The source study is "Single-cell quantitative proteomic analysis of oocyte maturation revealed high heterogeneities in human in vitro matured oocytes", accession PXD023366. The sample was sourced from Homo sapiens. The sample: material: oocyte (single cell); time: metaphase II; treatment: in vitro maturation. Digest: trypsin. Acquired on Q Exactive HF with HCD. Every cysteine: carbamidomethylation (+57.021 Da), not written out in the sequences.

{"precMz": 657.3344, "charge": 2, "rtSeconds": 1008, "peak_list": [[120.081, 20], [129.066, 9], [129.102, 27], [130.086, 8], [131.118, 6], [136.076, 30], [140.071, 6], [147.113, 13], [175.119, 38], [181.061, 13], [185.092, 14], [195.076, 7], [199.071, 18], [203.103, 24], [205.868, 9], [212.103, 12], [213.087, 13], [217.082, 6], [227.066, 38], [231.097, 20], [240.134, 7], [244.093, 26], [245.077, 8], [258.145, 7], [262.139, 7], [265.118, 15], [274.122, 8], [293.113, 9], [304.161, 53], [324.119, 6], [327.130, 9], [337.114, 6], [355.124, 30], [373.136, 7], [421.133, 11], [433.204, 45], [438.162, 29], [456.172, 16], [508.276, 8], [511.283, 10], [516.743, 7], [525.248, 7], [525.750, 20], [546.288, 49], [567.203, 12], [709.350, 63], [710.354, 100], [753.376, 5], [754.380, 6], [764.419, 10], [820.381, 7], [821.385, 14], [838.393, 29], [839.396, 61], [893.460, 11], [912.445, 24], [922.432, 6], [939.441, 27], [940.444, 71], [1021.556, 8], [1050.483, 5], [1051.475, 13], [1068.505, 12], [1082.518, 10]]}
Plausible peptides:
- YEKEFLEVEK	very likely
Calculated monoisotopic mass: 1312.6551 Da; Mass error: -0.6 ppm; Matched intensity: 16%; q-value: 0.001; Source protein: Wee1-like protein kinase 2 (WEE2, P0C1S8); Location: 208-217; Precursor neutral mass: 1312.654 Da; Residues the ladder does not order: Y1-E2, F5-E7, V8-E9
Assigned peaks:
immonium F	120.08
y1-H2O	129.10
y1-NH3	130.09
immonium Y	136.08
y1	147.11
y2-H2O	258.15
a2	265.12
b2	293.11
y8^2	511.28
y6	764.42
y7	893.46
b7	939.44
y8	1021.56